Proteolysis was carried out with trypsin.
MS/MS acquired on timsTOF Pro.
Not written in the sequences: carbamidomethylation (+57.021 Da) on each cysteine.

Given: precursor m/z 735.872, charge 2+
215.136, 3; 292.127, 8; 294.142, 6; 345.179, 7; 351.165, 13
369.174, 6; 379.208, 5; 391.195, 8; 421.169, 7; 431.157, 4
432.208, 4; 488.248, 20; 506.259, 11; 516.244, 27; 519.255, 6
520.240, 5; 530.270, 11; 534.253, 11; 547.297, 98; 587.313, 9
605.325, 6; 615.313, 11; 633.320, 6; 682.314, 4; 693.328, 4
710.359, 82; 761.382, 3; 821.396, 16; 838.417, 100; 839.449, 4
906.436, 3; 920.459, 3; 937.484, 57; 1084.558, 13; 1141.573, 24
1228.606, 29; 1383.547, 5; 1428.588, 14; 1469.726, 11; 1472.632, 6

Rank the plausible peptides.
ELSGFVQYPAFGR [very high]

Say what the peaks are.
215.14 a2; 292.13 internal-QY; 369.17 b4-18; 379.21 y3; 391.20 internal-VQY; 488.25 internal-VQYP; 506.26 a5; 516.24 b5-18; 530.27 y5-17; 534.25 b5; 547.30 y5; 605.33 a6; 615.31 b6-18; 633.32 b6; 693.33 y6-17; 710.36 y6; 761.38 b7; 821.40 y7-17; 838.42 y7; 906.44 b8-18; 920.46 y8-17; 937.48 y8; 1084.56 y9; 1141.57 y10; 1228.61 y11